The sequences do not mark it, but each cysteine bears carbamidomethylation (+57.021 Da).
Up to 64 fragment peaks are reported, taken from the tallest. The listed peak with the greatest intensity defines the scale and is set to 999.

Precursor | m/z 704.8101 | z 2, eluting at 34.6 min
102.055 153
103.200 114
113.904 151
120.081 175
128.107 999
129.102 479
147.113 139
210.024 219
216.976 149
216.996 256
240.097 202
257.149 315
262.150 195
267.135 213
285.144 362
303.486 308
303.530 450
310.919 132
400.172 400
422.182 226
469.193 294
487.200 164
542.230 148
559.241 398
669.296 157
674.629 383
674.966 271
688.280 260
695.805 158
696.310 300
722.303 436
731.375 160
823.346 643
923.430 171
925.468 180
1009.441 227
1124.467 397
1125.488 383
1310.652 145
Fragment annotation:
* 102.055 = immonium E
* 128.107 = a(1)
* 257.149 = a(2)
* 262.150 = y(2)
* 267.135 = b(2)-H2O
* 285.144 = b(2)
* 400.172 = b(3)
* 422.182 = y(3)
* 469.193 = b(4)-H2O
* 487.200 = b(4)
* 559.241 = y(4)
* 669.296 = b(6)-H2O
* 695.805 = p-H2O(2+)
* 696.310 = p-NH3(2+)
* 722.303 = y(5)
* 823.346 = y(6)
* 1009.441 = y(8)
* 1124.467 = y(9)
Rank 1: [+42.0106]-LEDSVTYHCSR
Conf.: highly likely
Modifications: acetylation on the N-terminus
Precursor error: -2.3 ppm
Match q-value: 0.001
Protein: Complement factor B (CFB, P00751)
Taxon: Homo sapiens
Measured neutral mass: 1407.606 Da

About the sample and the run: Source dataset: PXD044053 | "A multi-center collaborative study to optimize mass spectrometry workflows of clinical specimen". This one is from Homo sapiens. The digest was prepared with trypsin. Precursor fragmentation: HCD.